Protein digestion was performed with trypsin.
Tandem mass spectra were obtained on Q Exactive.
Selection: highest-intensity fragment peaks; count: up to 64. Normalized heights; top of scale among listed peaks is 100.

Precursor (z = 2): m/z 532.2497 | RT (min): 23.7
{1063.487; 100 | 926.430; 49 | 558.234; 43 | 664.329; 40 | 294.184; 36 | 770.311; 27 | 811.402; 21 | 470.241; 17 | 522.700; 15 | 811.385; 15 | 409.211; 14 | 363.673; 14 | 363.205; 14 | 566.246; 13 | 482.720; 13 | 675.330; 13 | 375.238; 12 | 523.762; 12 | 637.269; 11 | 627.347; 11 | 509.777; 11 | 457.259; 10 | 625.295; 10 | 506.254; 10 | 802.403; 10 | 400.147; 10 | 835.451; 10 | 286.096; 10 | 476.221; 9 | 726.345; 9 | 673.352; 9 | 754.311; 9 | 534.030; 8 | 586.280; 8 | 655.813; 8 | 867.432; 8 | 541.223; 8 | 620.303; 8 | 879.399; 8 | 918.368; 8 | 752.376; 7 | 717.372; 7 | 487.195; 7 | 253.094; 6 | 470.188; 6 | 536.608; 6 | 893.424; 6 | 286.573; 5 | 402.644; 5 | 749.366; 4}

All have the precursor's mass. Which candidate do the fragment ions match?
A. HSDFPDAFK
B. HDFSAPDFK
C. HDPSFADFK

The answer is B. b and y ions matched: 4 for A, 10 for B and 6 for C.

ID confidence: high
Ion assignments: b2 (253.094), y2 (294.184), y3 (409.211), b4 (487.195), y4 (506.254), b5 (558.234), b6-H2O (637.269), y6 (664.329), b7 (770.311), y7 (811.402), y8 (926.430), precursor (1063.487)